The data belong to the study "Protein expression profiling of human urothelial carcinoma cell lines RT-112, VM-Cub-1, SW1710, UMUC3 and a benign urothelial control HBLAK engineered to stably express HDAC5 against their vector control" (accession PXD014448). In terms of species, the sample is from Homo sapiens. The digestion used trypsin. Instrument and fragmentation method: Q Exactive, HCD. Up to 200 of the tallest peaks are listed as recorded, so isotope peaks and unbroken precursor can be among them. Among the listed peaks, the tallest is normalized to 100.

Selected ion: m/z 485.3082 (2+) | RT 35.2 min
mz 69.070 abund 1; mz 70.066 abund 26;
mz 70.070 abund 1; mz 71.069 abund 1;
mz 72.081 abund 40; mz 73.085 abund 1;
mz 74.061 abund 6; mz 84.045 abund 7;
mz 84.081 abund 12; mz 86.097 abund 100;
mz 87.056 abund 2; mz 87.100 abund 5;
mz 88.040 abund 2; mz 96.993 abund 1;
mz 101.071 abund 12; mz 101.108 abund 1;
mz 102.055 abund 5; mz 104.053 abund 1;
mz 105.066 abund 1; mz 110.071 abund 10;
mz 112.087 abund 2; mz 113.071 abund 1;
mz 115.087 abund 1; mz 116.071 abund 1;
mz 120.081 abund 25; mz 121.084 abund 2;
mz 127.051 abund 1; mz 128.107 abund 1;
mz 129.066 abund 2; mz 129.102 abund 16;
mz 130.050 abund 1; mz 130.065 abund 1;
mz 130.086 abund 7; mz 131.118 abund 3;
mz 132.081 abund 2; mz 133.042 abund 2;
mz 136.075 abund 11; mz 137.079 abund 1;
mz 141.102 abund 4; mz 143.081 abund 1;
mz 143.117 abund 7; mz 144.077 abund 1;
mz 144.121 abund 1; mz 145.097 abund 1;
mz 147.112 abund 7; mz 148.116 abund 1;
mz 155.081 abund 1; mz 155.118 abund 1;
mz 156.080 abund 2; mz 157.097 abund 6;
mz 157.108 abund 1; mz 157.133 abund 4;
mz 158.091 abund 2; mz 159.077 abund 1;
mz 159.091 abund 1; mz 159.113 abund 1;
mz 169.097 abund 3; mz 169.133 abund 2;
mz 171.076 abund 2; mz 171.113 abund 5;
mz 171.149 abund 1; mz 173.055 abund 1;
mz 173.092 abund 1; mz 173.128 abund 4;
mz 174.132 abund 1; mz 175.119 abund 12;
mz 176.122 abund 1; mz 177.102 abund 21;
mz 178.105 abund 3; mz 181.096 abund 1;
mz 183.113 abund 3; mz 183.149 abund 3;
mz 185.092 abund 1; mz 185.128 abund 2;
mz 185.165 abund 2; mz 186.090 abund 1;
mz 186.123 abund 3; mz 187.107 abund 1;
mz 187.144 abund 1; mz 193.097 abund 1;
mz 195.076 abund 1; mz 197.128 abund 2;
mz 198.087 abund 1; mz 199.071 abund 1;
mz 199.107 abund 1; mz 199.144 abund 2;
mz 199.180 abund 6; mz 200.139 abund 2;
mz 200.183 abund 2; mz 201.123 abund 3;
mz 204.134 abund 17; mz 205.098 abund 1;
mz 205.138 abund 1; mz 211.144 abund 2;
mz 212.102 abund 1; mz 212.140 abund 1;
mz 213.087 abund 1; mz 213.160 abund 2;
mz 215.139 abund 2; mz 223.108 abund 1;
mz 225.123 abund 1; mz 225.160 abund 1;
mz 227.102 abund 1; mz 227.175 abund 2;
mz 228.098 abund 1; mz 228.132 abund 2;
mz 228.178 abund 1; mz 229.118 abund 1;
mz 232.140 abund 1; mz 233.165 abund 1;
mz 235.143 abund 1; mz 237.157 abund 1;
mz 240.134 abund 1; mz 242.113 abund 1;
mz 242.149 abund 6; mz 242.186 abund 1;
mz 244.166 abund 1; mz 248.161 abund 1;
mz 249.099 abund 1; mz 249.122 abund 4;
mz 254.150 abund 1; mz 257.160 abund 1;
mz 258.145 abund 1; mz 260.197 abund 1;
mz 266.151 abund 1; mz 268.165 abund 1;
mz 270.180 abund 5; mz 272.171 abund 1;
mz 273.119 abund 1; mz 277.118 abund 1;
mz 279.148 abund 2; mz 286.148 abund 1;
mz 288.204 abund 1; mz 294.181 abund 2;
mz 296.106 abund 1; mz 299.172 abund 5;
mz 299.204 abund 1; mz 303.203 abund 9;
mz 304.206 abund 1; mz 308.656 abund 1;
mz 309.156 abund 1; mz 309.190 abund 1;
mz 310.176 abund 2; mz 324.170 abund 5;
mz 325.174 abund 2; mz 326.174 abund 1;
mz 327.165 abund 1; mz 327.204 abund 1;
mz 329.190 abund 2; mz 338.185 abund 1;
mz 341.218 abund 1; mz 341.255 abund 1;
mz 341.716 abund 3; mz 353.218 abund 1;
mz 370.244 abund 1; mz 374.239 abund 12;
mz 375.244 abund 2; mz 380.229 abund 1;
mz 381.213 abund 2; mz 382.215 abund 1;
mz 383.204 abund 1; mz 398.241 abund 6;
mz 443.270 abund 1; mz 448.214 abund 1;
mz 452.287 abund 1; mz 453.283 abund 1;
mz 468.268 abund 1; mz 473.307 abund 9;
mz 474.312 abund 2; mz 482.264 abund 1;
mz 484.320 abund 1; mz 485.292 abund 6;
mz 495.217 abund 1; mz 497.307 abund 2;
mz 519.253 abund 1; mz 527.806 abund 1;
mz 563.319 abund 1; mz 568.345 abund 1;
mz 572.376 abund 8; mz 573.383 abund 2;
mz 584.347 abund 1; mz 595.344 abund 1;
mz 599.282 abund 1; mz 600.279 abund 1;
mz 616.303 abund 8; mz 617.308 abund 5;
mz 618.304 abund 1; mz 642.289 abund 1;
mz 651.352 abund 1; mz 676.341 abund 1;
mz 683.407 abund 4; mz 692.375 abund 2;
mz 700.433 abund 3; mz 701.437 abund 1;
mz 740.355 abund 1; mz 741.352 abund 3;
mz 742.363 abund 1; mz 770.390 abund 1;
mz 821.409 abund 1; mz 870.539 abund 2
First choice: VLGALVELR
Est. probability: 0.85
Modified residues: none; Chemical formula: C44H80N12O12; Share of listed intensity explained: 31%; Cleavages seen: 6 of 8; Protein match: Nuclear receptor subfamily 4 group A member 3 (NR4A3, Q92570); Neutral mass: 968.602 Da
Interpreted peaks: 175.12 is y1 | 288.20 is y2 | 700.43 is y6 | 870.54 is y8 | 213.16 is b2 | 270.18 is b3 | 341.22 is b4 | 157.11 is y1-18 | 158.09 is y1-17 | 683.41 is y6-17 | 341.72 is y6-18^2 | 185.17 is a2 | 242.19 is a3 | 242.15 is LGA internal | 72.08 is imm. V | 84.05 is imm. E-18 | 86.10 is imm. L/I | 102.06 is imm. E | 112.09 is imm. R-17 | 73.09 is imm. V+i | 87.10 is imm. L/I+i | 176.12 is y1+i | 701.44 is y6+i